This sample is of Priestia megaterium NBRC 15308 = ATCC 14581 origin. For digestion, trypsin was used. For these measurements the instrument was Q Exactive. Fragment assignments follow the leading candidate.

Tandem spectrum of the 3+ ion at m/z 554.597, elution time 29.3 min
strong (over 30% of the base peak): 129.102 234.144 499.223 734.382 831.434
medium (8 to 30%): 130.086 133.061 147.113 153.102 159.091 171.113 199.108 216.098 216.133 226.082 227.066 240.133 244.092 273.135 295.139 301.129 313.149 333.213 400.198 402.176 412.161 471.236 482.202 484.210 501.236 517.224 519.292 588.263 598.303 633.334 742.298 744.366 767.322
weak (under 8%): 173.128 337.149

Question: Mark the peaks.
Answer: 147.113 = y1 +K; 234.144 = y2 +S; 333.213 = y3 +V; 519.292 = y4 +W; 633.334 = y5 +N; 734.382 = y6 +T; 831.434 = y7 +P; 244.092 = b2 +DQ; 129.102 = y1-H2O; 130.086 = y1-NH3; 216.133 = y2-H2O; 226.082 = b2-H2O; 227.066 = b2-NH3; 742.298 = b7-H2O; 216.098 = a2; 171.113 = int PT-CO; 199.108 = int PT; 273.135 = int NW-CO; 295.139 = int PTN-H2O; 301.129 = int NW; 313.149 = int PTN; 400.198 = int NWV; 402.176 = int TNW; 159.091 = W immonium

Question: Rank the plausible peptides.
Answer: DQKEDGSAPTNWVSK, almost certain

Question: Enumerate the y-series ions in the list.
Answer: y1, y2, y3, y4, y5, y6 and y7.

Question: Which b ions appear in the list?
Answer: b2.